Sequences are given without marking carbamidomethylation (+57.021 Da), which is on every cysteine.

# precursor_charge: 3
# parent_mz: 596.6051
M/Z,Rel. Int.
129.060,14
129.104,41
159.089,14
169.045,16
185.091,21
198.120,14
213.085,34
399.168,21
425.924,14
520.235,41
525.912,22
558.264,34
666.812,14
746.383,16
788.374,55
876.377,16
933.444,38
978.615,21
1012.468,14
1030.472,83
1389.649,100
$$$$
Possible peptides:
- DPWGSSKPGGNSEGNGNK: 90%
Mods: none | Species: Escherichia coli
Interpreted peaks:
ion	m/z
y_15	1389.649
y_11	1030.472
y_16++	788.374
y_1-H2O	129.104
b_2	213.085
y_17+++	558.264
y_16+++	525.912
a_2	185.091
b_3	399.168
y_9	876.377
immonium W	159.089
y_14++	666.812
y_11-H2O	1012.468

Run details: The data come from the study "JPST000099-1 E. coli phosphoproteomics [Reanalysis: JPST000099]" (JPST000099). Sampled organism(s): Escherichia coli. Conditions of this sample: extract: phosphopeptide enrichment. Cleavage enzyme: trypsin. Mass spectrometer: TripleTOF 5600.